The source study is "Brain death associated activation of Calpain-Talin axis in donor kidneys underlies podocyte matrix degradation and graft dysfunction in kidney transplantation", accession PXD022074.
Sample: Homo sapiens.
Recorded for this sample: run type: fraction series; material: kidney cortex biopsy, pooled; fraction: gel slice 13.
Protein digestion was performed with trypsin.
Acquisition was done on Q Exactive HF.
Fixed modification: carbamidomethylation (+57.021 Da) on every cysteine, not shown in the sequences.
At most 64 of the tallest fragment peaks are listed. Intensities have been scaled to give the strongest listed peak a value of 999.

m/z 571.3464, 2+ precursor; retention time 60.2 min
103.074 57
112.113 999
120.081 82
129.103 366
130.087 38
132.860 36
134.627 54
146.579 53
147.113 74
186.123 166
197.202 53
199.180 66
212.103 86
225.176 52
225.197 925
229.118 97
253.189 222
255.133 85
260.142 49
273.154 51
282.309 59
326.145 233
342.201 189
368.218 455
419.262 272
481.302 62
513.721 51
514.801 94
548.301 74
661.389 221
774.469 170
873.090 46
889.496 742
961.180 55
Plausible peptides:
* (+26.02)-ILDLIESGKK - 65%
Measured neutral mass: 1140.678 Da
Assignments:
103.074 57 ?
112.113 999 a1
120.081 82 ?
129.103 366 y1-H2O
130.087 38 y1-NH3
132.860 36 ?
134.627 54 ?
146.579 53 ?
147.113 74 y1
186.123 166 int(GK)
197.202 53 ?
199.180 66 ?
212.103 86 ?
225.176 52 ?
225.197 925 a2
229.118 97 int(LD)
253.189 222 b2
255.133 85 ?
260.142 49 ?
273.154 51 int(SGK)
282.309 59 ?
326.145 233 ?
342.201 189 int(LDL)
368.218 455 b3
419.262 272 y4
481.302 62 b4
513.721 51 ?
514.801 94 ?
548.301 74 y5
661.389 221 y6
774.469 170 y7
873.090 46 ?
889.496 742 y8
961.180 55 ?